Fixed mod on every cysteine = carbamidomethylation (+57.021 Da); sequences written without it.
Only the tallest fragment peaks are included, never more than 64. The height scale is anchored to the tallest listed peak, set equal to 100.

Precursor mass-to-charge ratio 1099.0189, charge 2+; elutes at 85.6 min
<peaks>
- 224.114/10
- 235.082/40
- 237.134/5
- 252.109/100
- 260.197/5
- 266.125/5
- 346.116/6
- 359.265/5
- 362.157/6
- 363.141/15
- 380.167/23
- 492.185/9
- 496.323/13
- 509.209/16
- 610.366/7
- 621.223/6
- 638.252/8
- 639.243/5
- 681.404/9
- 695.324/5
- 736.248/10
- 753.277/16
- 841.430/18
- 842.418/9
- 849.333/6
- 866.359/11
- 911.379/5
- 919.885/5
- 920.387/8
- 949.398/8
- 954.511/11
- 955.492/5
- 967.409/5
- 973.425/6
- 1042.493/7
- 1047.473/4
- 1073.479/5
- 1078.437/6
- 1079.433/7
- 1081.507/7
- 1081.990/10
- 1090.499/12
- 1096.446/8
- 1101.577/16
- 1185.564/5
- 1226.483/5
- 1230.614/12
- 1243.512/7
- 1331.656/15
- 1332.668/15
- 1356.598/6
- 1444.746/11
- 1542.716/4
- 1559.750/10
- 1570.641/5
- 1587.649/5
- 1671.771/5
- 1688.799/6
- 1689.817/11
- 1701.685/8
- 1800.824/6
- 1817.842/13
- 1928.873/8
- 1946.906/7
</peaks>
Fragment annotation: 260.197 [y(2)+]; 359.265 [y(3)+]; 496.323 [y(4)+]; 610.366 [y(5)+]; 681.404 [y(6)+]; 841.430 [y(7)+]; 954.511 [y(8)+]; 1101.577 [y(9)+]; 1230.614 [y(10)+]; 1331.656 [y(11)+]; 1444.746 [y(12)+]; 1559.750 [y(13)+]; 1688.799 [y(14)+]; 1817.842 [y(15)+]; 252.109 [b(2)+]; 380.167 [b(3)+]; 509.209 [b(4)+]; 638.252 [b(5)+]; 753.277 [b(6)+]; 866.359 [b(7)+]; 967.409 [b(8)+]; 1096.446 [b(9)+]; 1243.512 [b(10)+]; 1356.598 [b(11)+]; 1587.649 [b(13)+]; 1701.685 [b(14)+]; 919.885 [b(15)++]; 1671.771 [y(14)-NH3+]; 1800.824 [y(15)-NH3+]; 1928.873 [y(16)-NH3+]; 235.082 [b(2)-NH3+]; 362.157 [b(3)-H2O+]; 363.141 [b(3)-NH3+]; 492.185 [b(4)-NH3+]; 621.223 [b(5)-NH3+]; 736.248 [b(6)-NH3+]; 849.333 [b(7)-NH3+]; 949.398 [b(8)-H2O+]; 1078.437 [b(9)-H2O+]; 1079.433 [b(9)-NH3+]; 1226.483 [b(10)-NH3+]; 1570.641 [b(13)-NH3+]; 911.379 [b(15)-NH3++]; 224.114 [a(2)+]; 1090.499 [precursor-NH3++]; 237.134 [internal-HV]; 266.125 [internal-HQ]; 346.116 [internal-CAN]; 920.387 [b(15)++ iso1]; 1332.668 [y(11)+ iso1]; 1689.817 [y(14)+ iso1]
Likeliest peptide: NHQEEDLTEFLCANHVLK - 0.99
Molecular formula: C94H145N27O32S; Calculated monoisotopic mass: 2196.0270 Da; Precursor mass error: -1.7 ppm; Explained intensity: 88%; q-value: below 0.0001; Protein match: Protein canopy homolog 3 (CNPY3, Q9BT09); Protein's organism: Homo sapiens; Order not shown by the fragments: N1-H2, L17-K18

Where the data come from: Species sampled: Homo sapiens. The sample: material: retinal pigment epithelium, organelle-enriched fraction; clinical group: early AMD (Minnesota Grading System stage 2). The proteins underwent trypsin digestion. Spectra were acquired on Orbitrap Fusion Lumos.